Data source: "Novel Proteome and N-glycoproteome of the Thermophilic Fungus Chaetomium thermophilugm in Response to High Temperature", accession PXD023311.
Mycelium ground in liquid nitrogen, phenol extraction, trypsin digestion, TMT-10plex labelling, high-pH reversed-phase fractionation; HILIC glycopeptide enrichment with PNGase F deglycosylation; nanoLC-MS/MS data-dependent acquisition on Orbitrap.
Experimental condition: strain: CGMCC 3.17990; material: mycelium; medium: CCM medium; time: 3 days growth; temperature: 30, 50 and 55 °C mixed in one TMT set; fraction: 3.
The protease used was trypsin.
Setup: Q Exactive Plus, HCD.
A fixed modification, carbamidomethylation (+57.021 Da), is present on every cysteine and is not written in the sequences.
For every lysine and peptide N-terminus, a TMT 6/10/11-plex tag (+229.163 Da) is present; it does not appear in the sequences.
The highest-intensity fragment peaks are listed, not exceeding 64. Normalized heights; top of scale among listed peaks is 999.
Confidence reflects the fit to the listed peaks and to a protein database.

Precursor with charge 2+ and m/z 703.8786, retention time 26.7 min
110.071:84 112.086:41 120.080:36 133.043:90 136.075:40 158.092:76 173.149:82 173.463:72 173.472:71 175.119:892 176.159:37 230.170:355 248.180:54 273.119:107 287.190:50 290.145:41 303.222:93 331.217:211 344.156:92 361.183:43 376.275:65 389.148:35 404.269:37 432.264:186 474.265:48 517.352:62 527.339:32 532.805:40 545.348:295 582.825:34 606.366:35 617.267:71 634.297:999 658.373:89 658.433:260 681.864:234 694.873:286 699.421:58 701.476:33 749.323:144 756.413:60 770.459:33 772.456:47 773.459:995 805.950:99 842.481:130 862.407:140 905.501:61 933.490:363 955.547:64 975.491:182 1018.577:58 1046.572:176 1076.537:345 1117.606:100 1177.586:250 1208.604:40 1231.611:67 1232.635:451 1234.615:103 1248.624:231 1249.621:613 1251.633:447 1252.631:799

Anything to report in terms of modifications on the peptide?
None to report.

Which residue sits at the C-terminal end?
The residue is arginine (R).

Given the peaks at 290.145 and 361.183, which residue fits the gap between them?
The distance between the peaks is 71.038, which fits the residue mass of alanine (A), 71.037.

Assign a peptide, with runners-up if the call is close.
TTLLDCLADR [high, 99%]

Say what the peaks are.
112.086: Imm-R-NH3, 133.043: Imm-C(cam), 158.092: y1-NH3+, 175.119: y1+, 230.170: cleaved tag, 273.119: y2-NH3+, 290.145: y2+, 303.222: a1+, 331.217: b1+, 344.156: y3-NH3+, 361.183: y3+, 389.148: internal LDC, 404.269: a2+, 432.264: b2+, 474.265: y4+, 517.352: a3+, 527.339: b3-H2O+, 545.348: b3+, 617.267: y5-NH3+, 634.297: y5+, 658.433: b4+, 694.873: prec-H2O++, 749.323: y6+, 773.459: b5+, 862.407: y7+, 933.490: b6+, 975.491: y8+, 1018.577: a7+, 1046.572: b7+, 1076.537: y9+, 1117.606: b8+, 1232.635: b9+

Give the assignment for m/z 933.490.
That's b6+ at m/z 933.490, in other words the first 6 residues (TTLLDC), charge 1+.